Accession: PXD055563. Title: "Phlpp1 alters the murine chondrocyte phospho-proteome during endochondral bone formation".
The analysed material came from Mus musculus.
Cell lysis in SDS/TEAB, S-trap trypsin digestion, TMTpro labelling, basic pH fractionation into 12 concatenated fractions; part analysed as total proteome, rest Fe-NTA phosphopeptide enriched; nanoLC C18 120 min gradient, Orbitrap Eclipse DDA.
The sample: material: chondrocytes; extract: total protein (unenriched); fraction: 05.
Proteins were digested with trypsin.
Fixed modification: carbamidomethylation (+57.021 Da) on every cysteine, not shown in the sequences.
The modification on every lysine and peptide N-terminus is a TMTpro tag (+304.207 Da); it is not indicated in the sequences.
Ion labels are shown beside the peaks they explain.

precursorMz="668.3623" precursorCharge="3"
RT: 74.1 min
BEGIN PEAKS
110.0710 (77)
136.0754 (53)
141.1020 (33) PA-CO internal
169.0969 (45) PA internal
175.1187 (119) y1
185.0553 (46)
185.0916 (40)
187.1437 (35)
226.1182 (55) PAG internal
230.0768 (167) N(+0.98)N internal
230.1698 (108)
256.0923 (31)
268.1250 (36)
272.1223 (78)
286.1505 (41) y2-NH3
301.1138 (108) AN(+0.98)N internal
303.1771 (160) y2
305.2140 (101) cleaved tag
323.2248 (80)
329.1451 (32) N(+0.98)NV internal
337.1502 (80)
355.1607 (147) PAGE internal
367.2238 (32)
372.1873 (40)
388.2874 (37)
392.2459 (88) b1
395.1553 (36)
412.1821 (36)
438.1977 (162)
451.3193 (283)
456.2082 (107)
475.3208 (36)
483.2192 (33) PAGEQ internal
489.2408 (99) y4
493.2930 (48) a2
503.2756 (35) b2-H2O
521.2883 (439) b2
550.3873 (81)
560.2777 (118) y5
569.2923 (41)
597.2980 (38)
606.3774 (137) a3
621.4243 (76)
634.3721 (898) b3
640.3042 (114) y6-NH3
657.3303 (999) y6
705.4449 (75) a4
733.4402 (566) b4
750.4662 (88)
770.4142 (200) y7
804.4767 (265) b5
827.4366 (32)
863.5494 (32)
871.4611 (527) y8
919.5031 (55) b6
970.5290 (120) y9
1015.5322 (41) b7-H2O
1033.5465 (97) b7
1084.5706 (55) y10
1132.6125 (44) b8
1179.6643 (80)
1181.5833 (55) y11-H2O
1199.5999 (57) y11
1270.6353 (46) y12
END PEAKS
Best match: SELVAN(+0.98)NVTLPAGEQR (98%)
Molecular formula: C79[13C]7H144N22[15N]2O30; Theoretical neutral mass: 2002.0656 Da; Bonds covered: 14 of 15; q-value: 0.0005; Protein: Lamina-associated polypeptide 2, isoforms alpha/zeta (Tmpo, Q61033); Residues: 18-33; Neutral mass: 2002.065 Da; Order not shown by the fragments: G13-E14